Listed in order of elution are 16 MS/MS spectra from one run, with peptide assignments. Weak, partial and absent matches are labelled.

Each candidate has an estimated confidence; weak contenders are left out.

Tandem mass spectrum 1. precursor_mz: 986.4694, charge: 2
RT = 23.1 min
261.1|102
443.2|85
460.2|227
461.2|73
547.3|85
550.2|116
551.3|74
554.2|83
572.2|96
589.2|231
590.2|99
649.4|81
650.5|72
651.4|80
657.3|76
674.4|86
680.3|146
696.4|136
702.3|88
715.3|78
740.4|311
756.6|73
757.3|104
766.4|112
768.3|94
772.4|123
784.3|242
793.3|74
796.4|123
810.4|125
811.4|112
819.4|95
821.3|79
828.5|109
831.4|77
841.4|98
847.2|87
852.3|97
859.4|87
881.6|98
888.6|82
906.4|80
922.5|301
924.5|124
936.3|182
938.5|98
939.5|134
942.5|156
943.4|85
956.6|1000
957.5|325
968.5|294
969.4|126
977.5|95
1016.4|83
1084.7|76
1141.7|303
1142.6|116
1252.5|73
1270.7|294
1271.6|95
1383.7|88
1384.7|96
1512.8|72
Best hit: TN[Deamidated]ENEIEGKPSGPASAQNK (moderate, 65%) or TNEN[Deamidated]EIEGKPSGPASAQNK (very weak, 30%)
Ions assigned (best match): 956.6 -> y10, 957.5 -> y10 13C, 1141.7 -> y12, 1270.7 -> y13, 589.2 -> b5, 460.2 -> b4 or y4, 939.5 -> y10-NH3, 772.4 -> y8, 1142.6 -> y12 13C, 261.1 -> y2, 590.2 -> b5 13C, 938.5 -> y10-H2O, 572.2 -> b5-NH3, 1384.7 -> y14 13C, 977.5 -> prec-H2O²⁺, 1271.6 -> y13 13C, 1383.7 -> y14, 702.3 -> b6, 859.4 -> y9, 674.4 -> a6, 547.3 -> y5, 443.2 -> b4-NH3, 1016.4 -> b9, 715.3 -> y7, 831.4 -> b7, 1084.7 -> y11, 1252.5 -> y13-H2O

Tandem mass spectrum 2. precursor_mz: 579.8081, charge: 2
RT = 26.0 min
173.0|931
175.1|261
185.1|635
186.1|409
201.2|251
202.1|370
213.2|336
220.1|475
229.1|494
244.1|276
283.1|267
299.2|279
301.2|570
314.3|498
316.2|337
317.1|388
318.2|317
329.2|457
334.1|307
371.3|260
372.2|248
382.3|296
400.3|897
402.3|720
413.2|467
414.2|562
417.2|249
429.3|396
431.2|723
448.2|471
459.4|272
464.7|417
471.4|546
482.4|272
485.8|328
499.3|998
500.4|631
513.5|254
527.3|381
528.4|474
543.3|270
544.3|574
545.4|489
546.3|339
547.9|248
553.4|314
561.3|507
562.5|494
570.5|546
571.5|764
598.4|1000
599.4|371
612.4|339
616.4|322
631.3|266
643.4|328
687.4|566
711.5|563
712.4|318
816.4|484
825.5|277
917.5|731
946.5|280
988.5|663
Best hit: GKDVVVINNSN (very strong, 99%)
Ions assigned: 598.4 -> b6, 499.3 -> b5, 400.3 -> b4, 301.2 -> b3, 711.5 -> b7, 561.3 -> y5, 220.1 -> y2, 448.2 -> y4, 599.4 -> b6 13C, 712.4 -> b7 13C, 334.1 -> y3, 382.3 -> b4-H2O, 825.5 -> b8, 482.4 -> b5-NH3, 543.3 -> y5-H2O, 283.1 -> b3-H2O

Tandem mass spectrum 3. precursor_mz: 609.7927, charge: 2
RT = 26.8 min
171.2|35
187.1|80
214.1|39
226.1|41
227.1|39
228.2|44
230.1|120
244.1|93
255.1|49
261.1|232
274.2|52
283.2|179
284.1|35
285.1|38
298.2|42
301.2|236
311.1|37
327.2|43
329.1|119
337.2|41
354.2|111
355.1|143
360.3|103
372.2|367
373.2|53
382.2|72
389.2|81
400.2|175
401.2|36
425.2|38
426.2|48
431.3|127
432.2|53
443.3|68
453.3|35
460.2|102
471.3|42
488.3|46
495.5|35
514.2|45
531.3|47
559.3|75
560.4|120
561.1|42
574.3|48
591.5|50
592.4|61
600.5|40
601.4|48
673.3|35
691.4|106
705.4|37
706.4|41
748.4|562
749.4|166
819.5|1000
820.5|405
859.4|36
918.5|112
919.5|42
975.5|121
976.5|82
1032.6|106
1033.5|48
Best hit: AN[Deamidated]GGVAGMEAVNK (very strong, 98%)
Ions assigned: 819.5 -> y8, 748.4 -> y7, 820.5 -> y8 13C, 372.2 -> a5, 301.2 -> b4, 261.1 -> y2, 283.2 -> b4-H2O, 400.2 -> b5, 749.4 -> y7 13C, 431.3 -> y4, 975.5 -> y10, 560.4 -> y5, 918.5 -> y9, 691.4 -> y6, 1032.6 -> y11, 360.3 -> y3, 244.1 -> b3, 976.5 -> y10 13C, 187.1 -> b2, 382.2 -> b5-H2O, 443.3 -> a6, 1033.5 -> y11 13C, 574.3 -> y12²⁺, 488.3 -> y10²⁺, 471.3 -> b6, 919.5 -> y9 13C, 226.1 -> b3-H2O, 401.2 -> b5 13C, 859.4 -> b10, 453.3 -> b6-H2O, 673.3 -> y6-H2O

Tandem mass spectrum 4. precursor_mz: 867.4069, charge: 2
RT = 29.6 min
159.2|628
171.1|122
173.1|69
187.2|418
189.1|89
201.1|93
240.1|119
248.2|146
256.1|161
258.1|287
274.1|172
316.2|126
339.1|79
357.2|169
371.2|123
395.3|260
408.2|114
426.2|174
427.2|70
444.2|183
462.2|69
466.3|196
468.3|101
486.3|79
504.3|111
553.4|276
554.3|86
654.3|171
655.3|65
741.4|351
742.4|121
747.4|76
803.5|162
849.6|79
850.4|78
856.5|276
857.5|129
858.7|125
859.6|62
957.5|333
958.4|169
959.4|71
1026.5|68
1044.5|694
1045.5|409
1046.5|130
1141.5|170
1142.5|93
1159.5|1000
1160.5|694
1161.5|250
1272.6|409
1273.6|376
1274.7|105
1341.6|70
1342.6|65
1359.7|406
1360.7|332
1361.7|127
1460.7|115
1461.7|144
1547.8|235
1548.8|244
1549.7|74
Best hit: SVSTSLN[Deamidated]STDSTSAFTK (very strong, 98%)
Ions assigned: 1159.5 -> y11, 1160.5 -> y11 13C, 1044.5 -> y10, 159.2 -> a2, 187.2 -> b2, 1045.5 -> y10 13C, 1272.6 -> y12, 1359.7 -> y13, 1273.6 -> y12 13C, 741.4 -> y7, 957.5 -> y9, 1360.7 -> y13 13C, 553.4 -> y5, 856.5 -> y8, 395.3 -> y3, 1548.8 -> y15 13C, 1547.8 -> y15, 466.3 -> y4, 444.2 -> b5-H2O, 274.1 -> b3, 654.3 -> y6, 1141.5 -> y11-H2O, 357.2 -> b4-H2O, 958.4 -> y9 13C, 256.1 -> b3-H2O, 248.2 -> y2, 857.5 -> y8 13C, 742.4 -> y7 13C, 1460.7 -> y14, 554.3 -> y5 13C, 1341.6 -> y13-H2O, 462.2 -> b5, 1026.5 -> y10-H2O, 655.3 -> y6 13C

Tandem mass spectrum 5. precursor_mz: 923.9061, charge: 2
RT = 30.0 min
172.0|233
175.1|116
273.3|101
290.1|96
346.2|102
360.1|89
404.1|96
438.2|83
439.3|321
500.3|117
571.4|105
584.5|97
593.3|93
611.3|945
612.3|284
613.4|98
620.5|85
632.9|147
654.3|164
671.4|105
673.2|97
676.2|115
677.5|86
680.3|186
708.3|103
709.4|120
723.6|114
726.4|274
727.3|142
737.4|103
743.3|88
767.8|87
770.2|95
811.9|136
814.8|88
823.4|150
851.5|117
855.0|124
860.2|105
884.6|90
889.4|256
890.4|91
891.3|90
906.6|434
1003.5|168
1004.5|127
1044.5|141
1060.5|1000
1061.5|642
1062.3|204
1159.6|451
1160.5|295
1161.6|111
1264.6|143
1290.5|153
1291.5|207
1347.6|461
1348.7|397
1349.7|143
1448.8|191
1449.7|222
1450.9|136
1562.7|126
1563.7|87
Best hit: GNLNTGMVGNYN[Deamidated]GDYTR (very strong, 98%)
Ions assigned: 1060.5 -> y9, 611.3 -> y5, 1061.5 -> y9 13C, 1347.6 -> y12, 1159.6 -> y10, 1348.7 -> y12 13C, 439.3 -> y3, 1160.5 -> y10 13C, 612.3 -> y5 13C, 726.4 -> y6, 889.4 -> y7, 172.0 -> b2, 1448.8 -> y13, 1003.5 -> y8, 1290.5 -> y11, 727.3 -> y6 13C, 1004.5 -> y8 13C, 1562.7 -> y14, 709.4 -> y6-NH3, 500.3 -> b5, 175.1 -> y1, 671.4 -> b7-NH3, 708.3 -> y6-H2O, 593.3 -> y5-H2O, 890.4 -> y7 13C, 1563.7 -> y14 13C

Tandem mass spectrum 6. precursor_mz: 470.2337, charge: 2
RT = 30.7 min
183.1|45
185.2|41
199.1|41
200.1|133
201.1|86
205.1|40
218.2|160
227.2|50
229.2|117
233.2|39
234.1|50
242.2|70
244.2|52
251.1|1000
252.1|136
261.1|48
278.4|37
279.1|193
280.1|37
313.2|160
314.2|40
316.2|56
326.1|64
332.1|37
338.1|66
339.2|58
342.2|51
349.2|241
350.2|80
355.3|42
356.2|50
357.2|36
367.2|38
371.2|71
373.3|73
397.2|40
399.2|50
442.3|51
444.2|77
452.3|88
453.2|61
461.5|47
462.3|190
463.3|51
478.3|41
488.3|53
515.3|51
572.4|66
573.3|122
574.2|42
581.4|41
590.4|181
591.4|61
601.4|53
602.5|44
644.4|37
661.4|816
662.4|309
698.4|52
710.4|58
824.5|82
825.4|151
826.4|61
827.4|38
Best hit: N[Deamidated]YAQIMAK (strong, 95%)
Ions assigned: 251.1 -> a2, 661.4 -> y6, 662.4 -> y6 13C, 349.2 -> y3, 279.1 -> b2, 462.3 -> y4, 590.4 -> y5, 218.2 -> y2, 200.1 -> y2-H2O, 573.3 -> b5-H2O or y5-NH3, 824.5 -> y7, 350.2 -> b3, 463.3 -> y4 13C, 261.1 -> b2-H2O, 478.3 -> b4, 644.4 -> y6-NH3

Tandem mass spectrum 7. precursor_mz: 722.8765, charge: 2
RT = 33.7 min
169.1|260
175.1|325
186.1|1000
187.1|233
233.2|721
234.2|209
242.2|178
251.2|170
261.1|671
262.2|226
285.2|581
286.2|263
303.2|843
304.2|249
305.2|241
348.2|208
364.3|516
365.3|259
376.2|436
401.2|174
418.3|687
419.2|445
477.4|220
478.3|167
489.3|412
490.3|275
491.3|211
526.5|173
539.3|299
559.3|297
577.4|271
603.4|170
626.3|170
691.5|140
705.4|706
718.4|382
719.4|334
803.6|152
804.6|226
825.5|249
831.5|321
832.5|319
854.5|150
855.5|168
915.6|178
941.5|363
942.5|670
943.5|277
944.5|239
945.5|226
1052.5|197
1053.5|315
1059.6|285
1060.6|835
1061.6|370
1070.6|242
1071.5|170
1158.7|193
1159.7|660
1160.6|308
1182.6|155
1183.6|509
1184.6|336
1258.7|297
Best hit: GQVVDLIDNADGVK via the M+2 peak (moderate, 75%) or GQVVDLIDN[Deamidated]ADGVK via the M+1 peak (very weak, 15%)
Ions assigned (best match): 186.1 -> b2, 303.2 -> y3, 418.3 -> y4, 285.2 -> b3, 489.3 -> y5, 718.4 -> y7, 831.5 -> y8, 1059.6 -> y10, 169.1 -> b2-NH3, 944.5 -> y9, 1158.7 -> y11, 401.2 -> y4-NH3, 603.4 -> y6

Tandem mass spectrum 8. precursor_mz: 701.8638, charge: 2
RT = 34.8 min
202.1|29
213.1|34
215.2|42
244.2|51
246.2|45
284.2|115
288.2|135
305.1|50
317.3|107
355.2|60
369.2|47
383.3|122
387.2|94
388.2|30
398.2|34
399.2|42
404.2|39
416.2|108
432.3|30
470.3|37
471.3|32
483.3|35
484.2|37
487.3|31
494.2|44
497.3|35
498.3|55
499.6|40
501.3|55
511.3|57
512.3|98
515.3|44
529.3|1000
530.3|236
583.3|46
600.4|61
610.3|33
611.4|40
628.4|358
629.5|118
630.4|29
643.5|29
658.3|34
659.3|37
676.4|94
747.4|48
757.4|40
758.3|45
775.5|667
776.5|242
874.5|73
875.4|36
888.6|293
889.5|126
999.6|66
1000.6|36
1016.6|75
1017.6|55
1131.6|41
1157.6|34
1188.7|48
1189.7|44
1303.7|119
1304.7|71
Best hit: VN[Deamidated]GDQLFVPDAVK (very strong, 98%)
Ions assigned: 529.3 -> y5, 775.5 -> y7, 628.4 -> y6, 888.6 -> y8, 776.5 -> y7 13C, 530.3 -> y5 13C, 889.5 -> y8 13C, 1303.7 -> y12, 629.5 -> y6 13C, 317.3 -> y3, 512.3 -> y5-NH3, 387.2 -> b4, 1016.6 -> y9, 874.5 -> b8, 1304.7 -> y12 13C, 999.6 -> y9-NH3, 600.4 -> a6, 511.3 -> y5-H2O, 1017.6 -> y9 13C, 498.3 -> b5-NH3, 244.2 -> a3, 1188.7 -> y11, 747.4 -> a7, 369.2 -> b4-H2O, 758.3 -> b7-NH3, 246.2 -> y2, 515.3 -> b5, 1189.7 -> y11 13C, 215.2 -> b2, 1131.6 -> y10, 1000.6 -> y9-NH3 13C, 875.4 -> b8 13C, 497.3 -> b5-H2O, 1157.6 -> b11, 487.3 -> a5, 432.3 -> y4

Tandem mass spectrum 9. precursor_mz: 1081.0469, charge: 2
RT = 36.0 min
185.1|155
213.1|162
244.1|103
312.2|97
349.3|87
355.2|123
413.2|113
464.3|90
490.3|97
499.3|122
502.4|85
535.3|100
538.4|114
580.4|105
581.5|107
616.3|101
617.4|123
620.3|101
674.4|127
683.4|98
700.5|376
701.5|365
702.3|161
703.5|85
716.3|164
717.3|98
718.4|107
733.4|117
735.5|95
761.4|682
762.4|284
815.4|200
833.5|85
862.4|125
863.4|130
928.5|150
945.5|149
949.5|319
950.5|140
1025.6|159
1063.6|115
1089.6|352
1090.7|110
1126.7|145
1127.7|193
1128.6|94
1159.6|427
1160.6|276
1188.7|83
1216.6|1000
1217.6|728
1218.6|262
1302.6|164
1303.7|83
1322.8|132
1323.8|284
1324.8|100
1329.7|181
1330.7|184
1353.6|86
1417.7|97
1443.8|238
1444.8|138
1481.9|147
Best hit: VLVENYNIGPISTPEADMAK (very strong, 99%)
Ions assigned: 1216.6 -> y12, 1217.6 -> y12 13C, 761.4 -> y7, 1159.6 -> y11, 700.5 -> b6-H2O, 949.5 -> y9, 762.4 -> y7 13C, 1160.6 -> y11 13C, 1443.8 -> y14, 815.4 -> b7-NH3, 1330.7 -> y13 13C, 1329.7 -> y13, 213.1 -> b2, 185.1 -> a2, 928.5 -> b8-NH3, 945.5 -> b8, 950.5 -> y9 13C, 1444.8 -> y14 13C, 862.4 -> y8, 538.4 -> b5-NH3, 718.4 -> b6, 580.4 -> y11²⁺, 535.3 -> y5, 312.2 -> b3, 464.3 -> y4, 349.3 -> y3

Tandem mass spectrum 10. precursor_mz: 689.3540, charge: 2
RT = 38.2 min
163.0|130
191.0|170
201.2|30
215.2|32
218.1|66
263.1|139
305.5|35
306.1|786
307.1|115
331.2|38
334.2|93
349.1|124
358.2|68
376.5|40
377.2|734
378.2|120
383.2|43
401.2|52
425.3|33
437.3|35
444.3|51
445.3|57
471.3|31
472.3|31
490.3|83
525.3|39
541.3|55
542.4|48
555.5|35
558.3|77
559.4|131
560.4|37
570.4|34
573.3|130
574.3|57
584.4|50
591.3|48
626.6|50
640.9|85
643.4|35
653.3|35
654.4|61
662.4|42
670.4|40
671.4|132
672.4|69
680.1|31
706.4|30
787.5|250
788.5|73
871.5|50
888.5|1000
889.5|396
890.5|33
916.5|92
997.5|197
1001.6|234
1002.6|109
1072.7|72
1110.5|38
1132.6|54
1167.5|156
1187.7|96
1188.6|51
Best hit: [Carbamyl]-FDAITVENNIAK (strong, 90%)
Ions assigned: 888.5 -> y8, 306.1 -> b2, 377.2 -> b3, 889.5 -> y8 13C, 787.5 -> y7, 1001.6 -> y9, 191.0 -> b1, 671.4 -> y6-NH3, 559.4 -> y5, 573.3 -> b5-H2O, 163.0 -> a1, 349.1 -> a3, 378.2 -> b3 13C, 1002.6 -> y9 13C, 1187.7 -> y11, 916.5 -> b8-NH3, 490.3 -> b4, 788.5 -> y7 13C, 1072.7 -> y10, 218.1 -> y2, 445.3 -> y4, 541.3 -> y5-H2O, 1132.6 -> a10, 1188.6 -> y11 13C, 871.5 -> y8-NH3, 591.3 -> b5, 662.4 -> a6, 670.4 -> y6-H2O, 331.2 -> y3, 560.4 -> y5 13C, 472.3 -> b4-H2O, 201.2 -> y2-NH3

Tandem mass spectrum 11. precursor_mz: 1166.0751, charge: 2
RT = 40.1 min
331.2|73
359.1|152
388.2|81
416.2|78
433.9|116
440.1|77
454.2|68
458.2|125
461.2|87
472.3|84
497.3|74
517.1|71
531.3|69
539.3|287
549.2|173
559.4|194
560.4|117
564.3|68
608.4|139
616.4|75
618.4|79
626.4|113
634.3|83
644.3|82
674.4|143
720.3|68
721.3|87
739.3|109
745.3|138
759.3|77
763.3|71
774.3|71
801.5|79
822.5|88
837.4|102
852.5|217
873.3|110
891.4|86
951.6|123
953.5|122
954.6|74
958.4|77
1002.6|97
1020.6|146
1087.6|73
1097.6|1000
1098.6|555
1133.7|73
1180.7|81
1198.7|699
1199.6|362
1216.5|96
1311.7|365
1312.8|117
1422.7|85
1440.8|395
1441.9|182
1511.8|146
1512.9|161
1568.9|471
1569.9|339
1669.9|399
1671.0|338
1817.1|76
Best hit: LDGGN[Deamidated]GFTGAEITPYYDSLLVK (strong, 95%)
Ions assigned: 1097.6 -> y9, 1198.7 -> y10, 1098.6 -> y9 13C, 1568.9 -> y14, 1669.9 -> y15, 1440.8 -> y12, 1311.7 -> y11, 1199.6 -> y10 13C, 1569.9 -> y14 13C, 1671.0 -> y15 13C, 559.4 -> y5, 1441.9 -> y12 13C, 1512.9 -> y13 13C, 1020.6 -> b11, 1511.8 -> y13, 674.4 -> y6, 745.3 -> b8-H2O, 458.2 -> b5, 1312.8 -> y11 13C, 873.3 -> b10-H2O, 837.4 -> y7, 1216.5 -> b13-H2O, 891.4 -> b10, 1422.7 -> y12-H2O, 472.3 -> y4, 634.3 -> a7, 644.3 -> b7-H2O, 1180.7 -> y10-H2O, 440.1 -> b5-H2O, 1817.1 -> y16, 497.3 -> b6-H2O, 1133.7 -> b12, 763.3 -> b8

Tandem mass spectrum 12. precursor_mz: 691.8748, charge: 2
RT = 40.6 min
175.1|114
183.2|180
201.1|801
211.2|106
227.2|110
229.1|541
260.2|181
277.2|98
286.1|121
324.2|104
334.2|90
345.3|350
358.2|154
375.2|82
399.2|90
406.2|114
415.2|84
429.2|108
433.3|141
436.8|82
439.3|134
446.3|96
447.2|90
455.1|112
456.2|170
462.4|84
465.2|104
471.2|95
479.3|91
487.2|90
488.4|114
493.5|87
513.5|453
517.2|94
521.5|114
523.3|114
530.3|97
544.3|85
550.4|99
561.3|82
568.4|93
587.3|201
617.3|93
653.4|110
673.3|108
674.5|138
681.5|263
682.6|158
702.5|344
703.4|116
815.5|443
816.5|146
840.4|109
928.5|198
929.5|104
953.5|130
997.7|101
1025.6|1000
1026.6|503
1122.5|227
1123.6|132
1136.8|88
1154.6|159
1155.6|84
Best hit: N[Deamidated]LEPLLDLEPTK (very strong, 98%)
Ions assigned: 1025.6 -> y9, 201.1 -> a2, 229.1 -> b2, 1026.6 -> y9 13C, 513.5 -> y9²⁺, 815.5 -> y7, 345.3 -> y3, 702.5 -> y6, 681.5 -> b6, 587.3 -> y5, 928.5 -> y8, 1154.6 -> y10, 358.2 -> b3, 816.5 -> y7 13C, 703.4 -> y6 13C, 455.1 -> b4, 653.4 -> a6, 929.5 -> y8 13C, 568.4 -> b5, 1155.6 -> y10 13C

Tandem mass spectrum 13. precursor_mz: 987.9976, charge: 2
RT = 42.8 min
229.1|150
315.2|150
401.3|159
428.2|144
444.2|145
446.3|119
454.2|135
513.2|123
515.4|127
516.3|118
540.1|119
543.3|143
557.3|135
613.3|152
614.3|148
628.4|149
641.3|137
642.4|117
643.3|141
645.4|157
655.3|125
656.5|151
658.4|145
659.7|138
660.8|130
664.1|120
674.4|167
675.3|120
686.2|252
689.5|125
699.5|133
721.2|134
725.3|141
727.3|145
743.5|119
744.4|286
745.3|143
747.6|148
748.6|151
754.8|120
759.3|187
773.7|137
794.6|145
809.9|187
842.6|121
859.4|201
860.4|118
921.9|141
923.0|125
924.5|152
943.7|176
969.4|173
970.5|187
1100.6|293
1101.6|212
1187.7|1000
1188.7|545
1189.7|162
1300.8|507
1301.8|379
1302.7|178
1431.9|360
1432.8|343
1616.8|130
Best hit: VEEGQMLSIQDVEDILR via the M+1 peak (very strong, 99%)
Ions assigned: 1187.7 -> y10, 1188.7 -> y10 13C, 1300.8 -> y11, 1301.8 -> y11 13C, 1431.9 -> y12, 1432.8 -> y12 13C, 1100.6 -> y9, 744.4 -> y6, 1101.6 -> y9 13C, 859.4 -> y7, 759.3 -> a7, 970.5 -> b9-NH3 or y8-NH3, 969.4 -> b9-H2O or y8-H2O, 674.4 -> b6, 401.3 -> y3, 645.4 -> y5, 229.1 -> b2, 628.4 -> y5-NH3, 745.3 -> y6 13C, 543.3 -> b5, 1616.8 -> y14, 515.4 -> a5, 860.4 -> y7 13C

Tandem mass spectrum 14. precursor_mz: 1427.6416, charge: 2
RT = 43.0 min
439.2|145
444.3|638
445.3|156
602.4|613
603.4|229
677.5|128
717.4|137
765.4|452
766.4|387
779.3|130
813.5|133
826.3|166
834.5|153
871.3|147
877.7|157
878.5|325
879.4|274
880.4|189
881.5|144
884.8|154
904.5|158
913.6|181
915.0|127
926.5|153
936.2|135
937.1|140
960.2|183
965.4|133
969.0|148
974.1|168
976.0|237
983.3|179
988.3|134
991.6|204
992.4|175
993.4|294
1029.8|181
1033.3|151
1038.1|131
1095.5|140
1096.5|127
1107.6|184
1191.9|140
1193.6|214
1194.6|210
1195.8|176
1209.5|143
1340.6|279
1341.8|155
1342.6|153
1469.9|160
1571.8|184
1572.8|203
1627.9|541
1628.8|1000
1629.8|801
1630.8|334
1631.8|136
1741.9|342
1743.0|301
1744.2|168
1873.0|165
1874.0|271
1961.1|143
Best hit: TSMSDGWGGSM[Oxidation]IGTEFSDILYGTPTAR via the M+1 peak (weak, 45%) or TSM[Oxidation]SDGWGGSMIGTEFSDILYGTPTAR via the M+1 peak (weak, 40%) or another sequence or form (very weak, 15%)
Ions assigned (best match): 444.3 -> y4, 602.4 -> y6, 1627.9 -> y15, 765.4 -> y7, 878.5 -> y8, 1340.6 -> y12, 603.4 -> y6 13C, 1193.6 -> y11, 991.6 -> y9, 1469.9 -> y13, 445.3 -> y4 13C, 1341.8 -> y12 13C, 871.3 -> y16²⁺, 1209.5 -> b12-NH3, 1095.5 -> b11-H2O, 988.3 -> y18²⁺

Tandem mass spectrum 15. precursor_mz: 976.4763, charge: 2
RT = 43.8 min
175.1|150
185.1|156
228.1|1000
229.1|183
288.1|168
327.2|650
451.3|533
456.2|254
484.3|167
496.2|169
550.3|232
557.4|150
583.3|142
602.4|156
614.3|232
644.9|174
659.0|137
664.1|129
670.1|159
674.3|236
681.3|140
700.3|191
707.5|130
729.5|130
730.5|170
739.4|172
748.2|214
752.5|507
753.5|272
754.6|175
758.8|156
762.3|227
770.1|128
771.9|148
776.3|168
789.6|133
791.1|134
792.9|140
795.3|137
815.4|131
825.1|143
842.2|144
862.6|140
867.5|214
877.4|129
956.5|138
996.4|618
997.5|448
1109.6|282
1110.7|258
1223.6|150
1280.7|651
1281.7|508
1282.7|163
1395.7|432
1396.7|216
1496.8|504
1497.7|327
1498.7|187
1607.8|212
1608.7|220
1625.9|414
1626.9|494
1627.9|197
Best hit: [Carbamyl]-ALVETDGNIEDAMVYLR (strong, 85%) or another sequence or form (very weak, 15%)
Ions assigned: 228.1 -> b2, 1280.7 -> y11, 327.2 -> b3, 996.4 -> y8, 451.3 -> y3, 1281.7 -> y11 13C, 752.5 -> y6, 1496.8 -> y13, 1626.9 -> y14 13C, 997.5 -> y8 13C, 1395.7 -> y12, 1625.9 -> y14, 1497.7 -> y13 13C, 1109.6 -> y9, 753.5 -> y6 13C, 456.2 -> b4, 550.3 -> y4, 1608.7 -> y14-H2O 13C, 1396.7 -> y12 13C, 867.5 -> y7, 1607.8 -> y14-H2O, 288.1 -> y2, 175.1 -> y1, 557.4 -> b5, 1223.6 -> y10, 681.3 -> y5, 956.5 -> b9, 815.4 -> a8, 729.5 -> b7

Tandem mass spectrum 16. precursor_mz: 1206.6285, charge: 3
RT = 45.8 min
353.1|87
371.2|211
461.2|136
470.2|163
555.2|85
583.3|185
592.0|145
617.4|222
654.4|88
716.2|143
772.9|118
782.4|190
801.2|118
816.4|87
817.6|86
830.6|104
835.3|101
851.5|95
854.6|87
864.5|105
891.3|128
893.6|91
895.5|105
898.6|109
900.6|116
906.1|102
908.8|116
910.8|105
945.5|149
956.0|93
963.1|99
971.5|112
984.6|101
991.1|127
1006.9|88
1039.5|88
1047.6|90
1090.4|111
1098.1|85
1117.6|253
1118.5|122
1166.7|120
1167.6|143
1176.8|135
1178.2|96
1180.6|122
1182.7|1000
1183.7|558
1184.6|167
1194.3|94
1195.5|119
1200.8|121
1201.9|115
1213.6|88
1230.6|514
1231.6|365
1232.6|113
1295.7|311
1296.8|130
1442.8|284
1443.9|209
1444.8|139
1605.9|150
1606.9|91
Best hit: M[Oxidation]VDDNGKDLLLPGTDVIAQYFLPANALVGVADGAK via the M+1 peak (strong, 85%) or another sequence or form (very weak, 15%)
Ions assigned: 1182.7 -> y13, 1183.7 -> y13 13C, 1230.6 -> b11, 1231.6 -> b11 13C, 1295.7 -> y14, 1442.8 -> y15, 1117.6 -> b10, 617.4 -> y7, 1443.9 -> y15 13C, 1605.9 -> y16, 592.0 -> y13²⁺, 461.2 -> y5, 1296.8 -> y14 13C, 891.3 -> b8, 1118.5 -> b10 13C, 801.2 -> b15²⁺, 900.6 -> y10, 1194.3 -> y24²⁺, 1606.9 -> y16 13C, 1213.6 -> b11-NH3, 1006.9 -> b19²⁺

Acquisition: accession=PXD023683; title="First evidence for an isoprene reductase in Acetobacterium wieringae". The sample: organism: enrichment culture (Acetobacterium wieringae and Comamonas sp.); material: cells; medium: H2/bicarbonate minimal medium; treatment: no isoprene; time: 10 days. Proteins were digested with trypsin. Acquired on Orbitrap Fusion Lumos with HCD. Expect fragment mass errors of up to 0.5 m/z.